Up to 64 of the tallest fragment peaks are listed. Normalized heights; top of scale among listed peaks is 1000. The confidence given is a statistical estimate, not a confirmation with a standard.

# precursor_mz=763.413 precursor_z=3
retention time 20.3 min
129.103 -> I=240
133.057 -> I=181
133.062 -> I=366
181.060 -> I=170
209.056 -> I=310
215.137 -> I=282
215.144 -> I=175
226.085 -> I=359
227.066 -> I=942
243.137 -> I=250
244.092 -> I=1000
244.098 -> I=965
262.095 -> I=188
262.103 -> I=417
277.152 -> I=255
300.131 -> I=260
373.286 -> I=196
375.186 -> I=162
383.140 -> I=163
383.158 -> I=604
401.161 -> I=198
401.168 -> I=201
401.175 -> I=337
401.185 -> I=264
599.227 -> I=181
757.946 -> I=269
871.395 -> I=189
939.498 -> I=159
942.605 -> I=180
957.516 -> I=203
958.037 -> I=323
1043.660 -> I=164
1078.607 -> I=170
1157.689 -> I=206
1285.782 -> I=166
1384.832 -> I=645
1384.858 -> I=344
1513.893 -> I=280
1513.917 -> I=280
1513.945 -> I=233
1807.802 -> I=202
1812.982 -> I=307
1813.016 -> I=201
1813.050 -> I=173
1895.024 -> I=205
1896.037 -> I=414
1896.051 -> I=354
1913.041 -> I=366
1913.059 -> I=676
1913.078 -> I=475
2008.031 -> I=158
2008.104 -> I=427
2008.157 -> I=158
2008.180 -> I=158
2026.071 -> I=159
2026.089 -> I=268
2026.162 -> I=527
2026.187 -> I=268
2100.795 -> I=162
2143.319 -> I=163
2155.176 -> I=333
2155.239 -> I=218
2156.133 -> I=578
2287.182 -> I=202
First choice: VKTLTGKTITLEVEPSDTIEN (confidence 0.90)
Elemental formula: C99H170N24O37; Calculated monoisotopic mass: 2287.2159 Da; Explained intensity: 27%; Bond coverage: 9 of 20; Neutral mass: 2287.217 Da; Order not shown by the fragments: V1-I9, L11-E12, P15-D17
Peak annotations: 133.062 y1, 262.103 y2, 375.186 y3, 942.605 b9, 1043.660 b10, 1285.782 b12, 1384.832 b13, 1513.893 b14, 1812.982 b17, 957.516 b18²⁺, 2156.133 b20, 1078.607 b20²⁺, 244.092 y2-H2O, 1896.037 b18-H2O, 401.168 internal PSDT

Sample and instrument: The sample originates from Homo sapiens. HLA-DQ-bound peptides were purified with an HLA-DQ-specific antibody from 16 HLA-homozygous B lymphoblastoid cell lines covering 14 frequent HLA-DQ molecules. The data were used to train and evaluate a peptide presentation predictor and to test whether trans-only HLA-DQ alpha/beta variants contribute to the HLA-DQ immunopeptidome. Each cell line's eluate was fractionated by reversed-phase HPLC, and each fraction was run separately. The sample: run type: fraction series; strain: IHW09093; material: HLA-homozygous B lymphoblastoid cells; medium: RPMI with 15% fetal bovine serum and sodium pyruvate; extract: HLA-DQ-bound peptides (SPVL3 antibody affinity eluate); fraction: RP-HPLC fraction 21. Enzyme field: none; sample not digested. Instrument | TripleTOF 5600.